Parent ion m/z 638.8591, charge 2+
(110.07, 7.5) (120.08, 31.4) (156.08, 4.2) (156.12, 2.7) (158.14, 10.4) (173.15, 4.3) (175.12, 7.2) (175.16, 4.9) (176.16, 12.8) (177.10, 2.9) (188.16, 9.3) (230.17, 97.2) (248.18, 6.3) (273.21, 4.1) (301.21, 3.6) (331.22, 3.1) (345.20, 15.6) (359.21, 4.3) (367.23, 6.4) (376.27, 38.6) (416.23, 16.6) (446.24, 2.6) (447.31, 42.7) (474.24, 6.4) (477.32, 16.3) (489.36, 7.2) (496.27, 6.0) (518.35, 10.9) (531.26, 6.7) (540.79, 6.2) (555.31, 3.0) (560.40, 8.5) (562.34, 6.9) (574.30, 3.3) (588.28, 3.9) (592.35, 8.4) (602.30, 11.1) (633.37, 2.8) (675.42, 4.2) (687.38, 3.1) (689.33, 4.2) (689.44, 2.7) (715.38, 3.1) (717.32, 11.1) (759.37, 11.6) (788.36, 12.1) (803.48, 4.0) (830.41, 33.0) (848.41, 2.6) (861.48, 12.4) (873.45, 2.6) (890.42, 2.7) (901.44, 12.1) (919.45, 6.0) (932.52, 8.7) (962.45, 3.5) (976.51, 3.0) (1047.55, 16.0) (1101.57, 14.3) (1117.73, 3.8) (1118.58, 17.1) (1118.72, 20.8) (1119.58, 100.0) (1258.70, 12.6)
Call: (+229.16)-DENEALK(+229.16) (confidence 0.99)
Formula: C49[13C]8H95N11[15N]2O19 | Theoretical neutral mass: 1275.7076 Da | Precursor error: -3.1 ppm | Bond coverage: 6 of 6 | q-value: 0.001 | From protein: Uncharacterized protein (NEMVEDRAFT_v1g246748, A7SQE6) | Location: 600-606 | Taxon: Nematostella vectensis | Neutral mass: 1275.704 Da | Order not shown by the fragments: none
Marked peaks: {"intact tag": 230.17, "b_1": 345.20, "y_1": 376.27, "a_2": 446.24, "b_2": 474.24, "y_2": 489.36, "y_3": 560.40, "b_3": 588.28, "a_4": 689.33, "y_4": 689.44, "b_4": 717.32, "b_5": 788.36, "y_5": 803.48, "a_6": 873.45, "b_6": 901.44, "y_6": 932.52}

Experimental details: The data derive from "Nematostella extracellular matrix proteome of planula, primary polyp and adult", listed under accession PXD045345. The specimen is from Nematostella vectensis. Conditions of this sample: material: decellularized mesoglea (extracellular matrix). The proteins underwent trypsin digestion. The experiment used Q Exactive as its mass spectrometer.